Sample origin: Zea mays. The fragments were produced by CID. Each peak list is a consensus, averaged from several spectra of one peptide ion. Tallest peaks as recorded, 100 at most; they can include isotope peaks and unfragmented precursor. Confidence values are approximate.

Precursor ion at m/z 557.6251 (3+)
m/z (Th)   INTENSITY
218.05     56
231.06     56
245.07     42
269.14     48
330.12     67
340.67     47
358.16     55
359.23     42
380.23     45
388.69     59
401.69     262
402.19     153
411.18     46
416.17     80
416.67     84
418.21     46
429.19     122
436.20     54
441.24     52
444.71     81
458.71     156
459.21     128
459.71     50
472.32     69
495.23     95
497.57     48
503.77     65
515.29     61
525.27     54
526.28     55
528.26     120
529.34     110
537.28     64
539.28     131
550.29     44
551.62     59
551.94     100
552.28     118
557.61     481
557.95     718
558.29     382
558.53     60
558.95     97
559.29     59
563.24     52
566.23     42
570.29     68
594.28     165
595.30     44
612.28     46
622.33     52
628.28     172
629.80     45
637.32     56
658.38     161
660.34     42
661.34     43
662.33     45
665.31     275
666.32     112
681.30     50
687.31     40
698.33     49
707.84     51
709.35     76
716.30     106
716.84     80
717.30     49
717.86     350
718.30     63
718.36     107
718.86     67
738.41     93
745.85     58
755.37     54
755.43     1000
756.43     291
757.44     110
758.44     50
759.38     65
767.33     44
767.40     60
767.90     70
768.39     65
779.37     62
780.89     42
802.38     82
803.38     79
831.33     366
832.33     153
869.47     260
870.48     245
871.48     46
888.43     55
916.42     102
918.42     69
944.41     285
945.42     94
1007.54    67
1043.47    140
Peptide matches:
#1 HVDIEAHNPEGLALR 0.99
Monoisotopic mass: 1669.8536 Da | Explained intensity: 64% | Backbone bonds with an ion: 11 of 14
Assignments:
358.16	int. DIE
359.23	y(3)
401.69	b(7)²⁺
402.19	b(7)²⁺+i
429.19	int. DIEA
458.71	b(8)²⁺
459.21	b(8)²⁺+i
459.71	b(8)²⁺+2i
472.32	y(4)
503.77	y(9)²⁺
529.34	y(5)
539.28	y(10)²⁺
551.62	precursor-H2O³⁺
551.94	precursor-NH3³⁺
552.28	precursor-NH3³⁺+i
557.61	precursor³⁺
557.95	precursor³⁺+i
558.29	precursor³⁺+2i
563.24	b(10)-NH3²⁺
594.28	b(5)
595.30	y(11)-NH3²⁺
637.32	a(6)
658.38	y(6)
660.34	y(12)²⁺
665.31	b(6)
666.32	b(6)+i
709.35	y(13)-NH3²⁺
717.86	y(13)²⁺
718.36	y(13)²⁺+i
718.86	y(13)²⁺+2i
738.41	y(7)-NH3
755.43	y(7)
756.43	y(7)+i
757.44	y(7)+2i
758.44	y(7)+3i
767.40	y(14)²⁺
767.90	y(14)²⁺+i
768.39	y(14)²⁺+2i
802.38	b(7)
803.38	b(7)+i
869.47	y(8)
870.48	y(8)+i
871.48	y(8)+2i
888.43	a(8)
916.42	b(8)